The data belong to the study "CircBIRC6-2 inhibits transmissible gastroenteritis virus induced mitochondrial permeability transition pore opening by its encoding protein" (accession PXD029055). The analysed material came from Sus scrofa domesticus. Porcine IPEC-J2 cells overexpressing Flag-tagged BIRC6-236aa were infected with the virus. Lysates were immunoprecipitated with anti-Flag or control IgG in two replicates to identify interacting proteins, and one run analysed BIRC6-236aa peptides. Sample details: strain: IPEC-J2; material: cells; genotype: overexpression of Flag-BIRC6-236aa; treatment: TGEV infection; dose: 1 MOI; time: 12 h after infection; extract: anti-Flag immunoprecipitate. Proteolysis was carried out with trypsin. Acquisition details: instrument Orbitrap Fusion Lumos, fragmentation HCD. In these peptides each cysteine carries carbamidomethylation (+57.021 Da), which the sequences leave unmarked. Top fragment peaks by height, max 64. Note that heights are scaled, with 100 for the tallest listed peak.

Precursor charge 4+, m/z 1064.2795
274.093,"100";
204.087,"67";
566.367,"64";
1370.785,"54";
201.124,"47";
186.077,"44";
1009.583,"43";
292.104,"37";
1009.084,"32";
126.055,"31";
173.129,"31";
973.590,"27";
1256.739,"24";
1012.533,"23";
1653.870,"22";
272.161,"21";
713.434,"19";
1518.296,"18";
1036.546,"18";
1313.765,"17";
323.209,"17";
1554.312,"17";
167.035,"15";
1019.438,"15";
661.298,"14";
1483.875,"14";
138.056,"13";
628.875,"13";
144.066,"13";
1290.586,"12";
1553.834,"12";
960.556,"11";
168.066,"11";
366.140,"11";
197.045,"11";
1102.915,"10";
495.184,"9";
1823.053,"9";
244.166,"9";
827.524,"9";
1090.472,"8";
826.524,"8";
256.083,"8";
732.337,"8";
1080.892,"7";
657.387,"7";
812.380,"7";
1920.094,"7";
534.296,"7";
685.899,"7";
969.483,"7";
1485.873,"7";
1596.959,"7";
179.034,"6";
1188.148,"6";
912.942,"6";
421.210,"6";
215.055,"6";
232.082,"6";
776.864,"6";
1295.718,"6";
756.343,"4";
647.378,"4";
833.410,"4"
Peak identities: 244.166 is y_2 +PK; 566.367 is y_5 +PPK; 713.434 is y_6 +F; 826.524 is y_7 +I; 973.590 is y_8 +F; 1256.739 is y_11 +PSV; 628.875 is y_11++; 1313.765 is y_12 +G; 657.387 is y_12++; 1370.785 is y_13 +G; 685.899 is y_13++; 1483.875 is y_14 +L; 1596.959 is y_15 +L; 1823.053 is y_17 +PE; 1920.094 is y_18 +P; 960.556 is y_18++; 1009.084 is y_19++ +P; 1188.148 is y_22++ +PTC; 1295.718 is y_24++ +SK; 1518.296 is y_28++; 1012.533 is y_28+++; 201.124 is b_2 +TV; 272.161 is b_3 +A; 1290.586 is b_12; 173.129 is a_2; 138.056 is HexNAc fragment; 144.066 is HexNAc fragment; 168.066 is HexNAc-2H2O; 186.077 is HexNAc-H2O; 204.087 is HexNAc; 274.093 is NeuAc-H2O; 292.104 is NeuAc; 366.140 is HexHexNAc; 1102.915 is Y0+++; 1653.870 is Y0++; 323.209 is internal PPK; 421.210 is internal PPPE; 534.296 is internal PPPEL; 647.378 is internal PPPELL; 661.298 is internal PSTCSK; 827.524 is y_7 iso1; 1009.583 is y_19++ iso1
Peptide: TVAPSTCSKPTCPPPELLGGPSVFIFPPKPK and O-linked sugar of composition HexNAc1Hex1NeuAc2 (+947.323 Da), position not fixed by the fragments (fairly high)